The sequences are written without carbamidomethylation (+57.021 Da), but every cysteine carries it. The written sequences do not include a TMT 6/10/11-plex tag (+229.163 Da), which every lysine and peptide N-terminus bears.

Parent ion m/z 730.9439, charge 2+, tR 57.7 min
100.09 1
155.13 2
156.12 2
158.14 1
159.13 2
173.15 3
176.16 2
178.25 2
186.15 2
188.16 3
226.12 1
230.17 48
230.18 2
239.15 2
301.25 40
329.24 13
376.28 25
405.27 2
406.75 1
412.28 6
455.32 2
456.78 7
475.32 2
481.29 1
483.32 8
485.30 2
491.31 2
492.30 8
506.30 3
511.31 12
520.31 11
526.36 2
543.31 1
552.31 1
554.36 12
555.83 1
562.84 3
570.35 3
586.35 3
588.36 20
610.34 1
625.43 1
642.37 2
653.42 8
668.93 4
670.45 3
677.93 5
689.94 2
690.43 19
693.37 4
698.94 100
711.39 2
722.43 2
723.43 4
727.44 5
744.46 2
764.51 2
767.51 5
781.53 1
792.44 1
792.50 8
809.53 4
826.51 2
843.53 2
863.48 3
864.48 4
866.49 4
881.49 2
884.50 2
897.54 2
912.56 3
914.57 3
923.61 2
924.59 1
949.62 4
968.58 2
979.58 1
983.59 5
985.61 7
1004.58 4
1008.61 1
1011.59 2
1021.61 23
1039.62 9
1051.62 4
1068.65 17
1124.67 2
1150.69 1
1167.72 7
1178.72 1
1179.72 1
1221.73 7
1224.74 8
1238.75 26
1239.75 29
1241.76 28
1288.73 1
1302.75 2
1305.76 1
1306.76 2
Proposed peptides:
1. VM(ox)AAVRPDK | 0.99
Mods: oxidation on M2
Monoisotopic mass: 1459.8587 Da
Error: +10.0 ppm
Matched intensity: 52%
Labelled peaks:
376.28  y(1)
491.31  y(2)
588.36  y(3)
744.46  y(4)
843.53  y(5)
914.57  y(6)
985.61  y(7)
329.24  b(1)
543.31  b(8)++
570.35  y(3)-H2O
727.44  y(4)-NH3
826.51  y(5)-NH3
897.54  y(6)-NH3
968.58  y(7)-NH3
1068.65  y(8)-CH4SO
412.28  b(2)-CH4SO
483.32  b(3)-CH4SO
554.36  b(4)-CH4SO
653.42  b(5)-CH4SO
809.53  b(6)-CH4SO
1021.61  b(8)-CH4SO
301.25  a(1)
698.94  prec-CH4SO++
722.43  prec-NH3++
230.17  intact tag

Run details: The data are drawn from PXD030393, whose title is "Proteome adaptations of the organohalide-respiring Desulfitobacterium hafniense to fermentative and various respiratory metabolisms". Organism: Desulfitobacterium hafniense DCB-2. Conditions of this sample: strain: DCB-2; material: cells; extract: OFF-Gel peptide fraction; fraction: 12. enzyme=trypsin. MS instrument: Orbitrap Fusion Lumos | fragmentation: HCD.